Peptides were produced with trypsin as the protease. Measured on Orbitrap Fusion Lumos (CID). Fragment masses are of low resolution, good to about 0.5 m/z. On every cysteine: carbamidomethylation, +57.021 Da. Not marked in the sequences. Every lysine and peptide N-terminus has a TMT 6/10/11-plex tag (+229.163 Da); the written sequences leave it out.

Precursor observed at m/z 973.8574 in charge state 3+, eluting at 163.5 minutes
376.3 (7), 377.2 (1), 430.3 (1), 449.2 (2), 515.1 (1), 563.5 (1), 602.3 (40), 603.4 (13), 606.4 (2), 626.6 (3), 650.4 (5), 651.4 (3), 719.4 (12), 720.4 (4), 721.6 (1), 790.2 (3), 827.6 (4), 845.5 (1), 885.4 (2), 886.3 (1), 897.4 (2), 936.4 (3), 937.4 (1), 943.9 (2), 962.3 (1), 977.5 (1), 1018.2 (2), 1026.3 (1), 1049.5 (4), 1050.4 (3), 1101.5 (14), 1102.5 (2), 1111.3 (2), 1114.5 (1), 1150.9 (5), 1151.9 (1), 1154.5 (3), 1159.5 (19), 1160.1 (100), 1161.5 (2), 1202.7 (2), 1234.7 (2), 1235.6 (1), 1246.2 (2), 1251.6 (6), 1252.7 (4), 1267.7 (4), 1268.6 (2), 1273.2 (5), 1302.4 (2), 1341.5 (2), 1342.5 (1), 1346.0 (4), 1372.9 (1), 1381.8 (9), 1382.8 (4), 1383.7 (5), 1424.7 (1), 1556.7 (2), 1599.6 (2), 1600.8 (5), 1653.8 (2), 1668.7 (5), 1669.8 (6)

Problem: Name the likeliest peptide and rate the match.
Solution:
1. SLSSDGCIYETLIPIRPADPEK, 99%

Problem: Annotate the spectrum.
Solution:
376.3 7 y1
377.2 1 y1 M+1
430.3 1 b2
449.2 2 none
515.1 1 none
563.5 1 none
602.3 40 y3
603.4 13 y3 M+1
606.4 2 none
626.6 3 none
650.4 5 none
651.4 3 none
719.4 12 b5
720.4 4 b5 M+1
721.6 1 none
790.2 3 y12^2+
827.6 4 none
845.5 1 none
885.4 2 none
886.3 1 none
897.4 2 none
936.4 3 b7
937.4 1 b7 M+1
943.9 2 none
962.3 1 none
977.5 1 none
1018.2 2 none
1026.3 1 none
1049.5 4 b8
1050.4 3 b8 M+1
1101.5 14 y17^2+
1102.5 2 none
1111.3 2 none
1114.5 1 none
1150.9 5 none
1151.9 1 none
1154.5 3 none
1159.5 19 b19^2+
1160.1 100 none
1161.5 2 none
1202.7 2 none
1234.7 2 none
1235.6 1 none
1246.2 2 none
1251.6 6 y9
1252.7 4 y9 M+1
1267.7 4 none
1268.6 2 none
1273.2 5 none
1302.4 2 y21^2+
1341.5 2 none
1342.5 1 none
1346.0 4 none
1372.9 1 none
1381.8 9 none
1382.8 4 none
1383.7 5 none
1424.7 1 none
1556.7 2 none
1599.6 2 none
1600.8 5 none
1653.8 2 none
1668.7 5 b13
1669.8 6 b13 M+1

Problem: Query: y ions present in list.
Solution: y1, y3, y9, y12, y17 and y21.

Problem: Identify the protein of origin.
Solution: Nucleolar protein 11 (NOL11, Q9H8H0), residues 220 to 241.